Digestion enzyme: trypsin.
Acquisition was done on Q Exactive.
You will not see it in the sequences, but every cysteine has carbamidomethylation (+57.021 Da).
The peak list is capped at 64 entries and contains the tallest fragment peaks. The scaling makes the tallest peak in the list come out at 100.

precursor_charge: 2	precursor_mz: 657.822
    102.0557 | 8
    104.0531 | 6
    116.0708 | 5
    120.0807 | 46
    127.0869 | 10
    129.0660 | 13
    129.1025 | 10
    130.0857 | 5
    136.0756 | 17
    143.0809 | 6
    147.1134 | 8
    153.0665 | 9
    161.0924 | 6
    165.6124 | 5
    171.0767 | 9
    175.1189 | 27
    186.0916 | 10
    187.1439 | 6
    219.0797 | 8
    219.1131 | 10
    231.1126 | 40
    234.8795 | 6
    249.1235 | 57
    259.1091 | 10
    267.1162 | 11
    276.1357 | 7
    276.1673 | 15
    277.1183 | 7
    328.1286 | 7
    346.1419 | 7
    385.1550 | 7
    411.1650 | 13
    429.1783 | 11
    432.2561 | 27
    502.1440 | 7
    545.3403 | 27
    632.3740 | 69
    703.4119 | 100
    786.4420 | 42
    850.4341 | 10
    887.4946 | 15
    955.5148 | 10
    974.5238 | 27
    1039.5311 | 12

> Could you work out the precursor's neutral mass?
Result 1313.629 Da; calc: (m/z − 1.00728) × 2.

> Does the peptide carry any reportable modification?
Yes, the peptide is modified: oxidation on M5.

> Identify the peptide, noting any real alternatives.
EFSTM[Oxidation]ASLASVR (confident)

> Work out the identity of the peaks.
102.0557 [a1], 104.0531 [Imm-M], 120.0807 [Imm-F], 175.1189 [y1], 219.0797 [internal-M[Oxidation]A], 249.1235 [a2], 259.1091 [b2-H2O], 277.1183 [b2], 346.1419 [b3-H2O], 432.2561 [y4], 545.3403 [y5], 632.3740 [y6], 703.4119 [y7], 786.4420 [y8-CH4SO], 887.4946 [y9-CH4SO], 974.5238 [y10-CH4SO]

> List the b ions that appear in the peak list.
b2.

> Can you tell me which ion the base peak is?
The signal at m/z 703.4119 corresponds to y7, namely the last 7 residues (ASLASVR), charge 1+.

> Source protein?
Oligoendopeptidase F (TPE_0617, S5ZYI4, Treponema pedis), residues 61 to 72.

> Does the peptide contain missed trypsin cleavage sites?
No.